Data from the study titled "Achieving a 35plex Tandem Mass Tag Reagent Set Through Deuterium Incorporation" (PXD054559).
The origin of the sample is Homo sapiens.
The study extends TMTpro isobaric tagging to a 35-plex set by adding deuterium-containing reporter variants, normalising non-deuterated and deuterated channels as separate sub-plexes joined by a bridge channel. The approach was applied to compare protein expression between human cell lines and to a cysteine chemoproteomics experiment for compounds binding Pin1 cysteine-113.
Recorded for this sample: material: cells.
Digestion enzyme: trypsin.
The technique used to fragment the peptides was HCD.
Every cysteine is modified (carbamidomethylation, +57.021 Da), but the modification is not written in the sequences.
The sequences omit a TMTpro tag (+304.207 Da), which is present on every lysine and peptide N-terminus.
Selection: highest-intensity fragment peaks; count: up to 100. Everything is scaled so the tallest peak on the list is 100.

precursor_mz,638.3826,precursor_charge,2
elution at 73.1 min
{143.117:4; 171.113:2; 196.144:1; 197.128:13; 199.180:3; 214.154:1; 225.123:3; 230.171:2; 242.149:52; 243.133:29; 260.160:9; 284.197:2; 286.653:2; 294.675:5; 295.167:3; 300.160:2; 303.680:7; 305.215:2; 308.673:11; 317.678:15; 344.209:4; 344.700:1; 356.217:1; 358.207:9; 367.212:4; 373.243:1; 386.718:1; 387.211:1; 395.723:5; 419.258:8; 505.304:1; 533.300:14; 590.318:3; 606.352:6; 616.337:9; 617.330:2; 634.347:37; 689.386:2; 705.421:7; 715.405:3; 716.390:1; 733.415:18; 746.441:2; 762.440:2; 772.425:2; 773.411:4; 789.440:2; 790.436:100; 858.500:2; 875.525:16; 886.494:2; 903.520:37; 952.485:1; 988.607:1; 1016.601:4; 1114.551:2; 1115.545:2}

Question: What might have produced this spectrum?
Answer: NNTVGLIQL
Confidence: almost certain
Other possibilities: -

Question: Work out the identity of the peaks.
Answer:
ion	m/z
int GL-CO	143.117
int GL	171.113
y2-H2O	242.149
y2-NH3	243.133
y2	260.160
int GLI	284.197
whole tag	305.215
y3-NH3	356.217
y3	373.243
b1	419.258
a2	505.304
b2	533.300
a3	606.352
b3-H2O	616.337
b3	634.347
a4	705.421
b4-H2O	715.405
b4-NH3	716.390
b4	733.415
a5	762.440
b5-H2O	772.425
b5-NH3	773.411
b5	790.436
a6	875.525
b6-NH3	886.494
b6	903.520
a7	988.607
b7	1016.601

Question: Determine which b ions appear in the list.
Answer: b1, b2, b3, b4, b5, b6 and b7.

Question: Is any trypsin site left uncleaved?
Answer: None.